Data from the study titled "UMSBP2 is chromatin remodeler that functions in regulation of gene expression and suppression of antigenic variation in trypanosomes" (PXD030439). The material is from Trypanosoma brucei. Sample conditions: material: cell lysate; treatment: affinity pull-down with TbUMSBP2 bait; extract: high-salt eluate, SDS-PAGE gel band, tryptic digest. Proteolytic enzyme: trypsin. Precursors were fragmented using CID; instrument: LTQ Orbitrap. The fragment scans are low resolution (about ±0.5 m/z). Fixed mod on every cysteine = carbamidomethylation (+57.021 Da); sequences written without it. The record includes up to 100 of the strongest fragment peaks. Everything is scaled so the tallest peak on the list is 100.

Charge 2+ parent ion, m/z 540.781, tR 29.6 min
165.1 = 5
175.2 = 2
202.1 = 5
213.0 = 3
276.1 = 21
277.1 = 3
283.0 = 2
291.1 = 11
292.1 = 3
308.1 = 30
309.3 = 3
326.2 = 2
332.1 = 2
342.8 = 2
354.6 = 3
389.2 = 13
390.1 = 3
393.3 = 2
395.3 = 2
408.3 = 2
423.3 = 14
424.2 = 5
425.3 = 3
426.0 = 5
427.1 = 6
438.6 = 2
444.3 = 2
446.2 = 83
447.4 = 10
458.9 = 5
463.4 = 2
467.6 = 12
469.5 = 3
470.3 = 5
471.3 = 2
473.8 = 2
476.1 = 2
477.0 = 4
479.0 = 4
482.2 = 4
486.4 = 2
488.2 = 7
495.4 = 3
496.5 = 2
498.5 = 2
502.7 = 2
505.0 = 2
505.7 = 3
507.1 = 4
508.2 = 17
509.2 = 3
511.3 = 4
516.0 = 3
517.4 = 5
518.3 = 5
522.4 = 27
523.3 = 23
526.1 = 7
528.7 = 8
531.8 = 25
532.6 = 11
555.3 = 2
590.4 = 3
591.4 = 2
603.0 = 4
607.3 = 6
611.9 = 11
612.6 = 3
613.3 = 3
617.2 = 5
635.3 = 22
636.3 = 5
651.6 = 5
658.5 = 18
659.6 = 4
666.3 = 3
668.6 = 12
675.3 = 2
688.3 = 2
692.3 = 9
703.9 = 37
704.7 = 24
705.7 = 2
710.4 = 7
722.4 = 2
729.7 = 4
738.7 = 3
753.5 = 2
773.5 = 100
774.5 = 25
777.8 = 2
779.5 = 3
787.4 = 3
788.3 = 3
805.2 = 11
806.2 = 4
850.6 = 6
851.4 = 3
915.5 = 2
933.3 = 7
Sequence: FCDLVGITR
P(correct): 0.99
Modifications: only the fixed ones | Chemical formula: C47H77N13O14S | Share of listed intensity explained: 51% | Source protein: glutamine--tRNA ligase (Tb09.160.3730, Q38F32) | Location: 378-386 | Organism: Trypanosoma brucei | Precursor neutral mass: 1079.547 Da | Stretches of unproven order: F1-C2, L4-V5
Fragment matches:
* 175.2 = y1
* 276.1 = y2
* 291.1 = b2-NH3
* 308.1 = b2
* 389.2 = y3
* 390.1 = y3 isotope
* 423.3 = b3
* 424.2 = b3 isotope
* 446.2 = y4
* 447.4 = y4 isotope
* 508.2 = a4
* 531.8 = parent-H2O++
* 635.3 = b5
* 636.3 = b5 isotope
* 658.5 = y6
* 659.6 = y6 isotope
* 692.3 = b6
* 773.5 = y7
* 774.5 = y7 isotope
* 787.4 = b7-H2O
* 915.5 = y8-H2O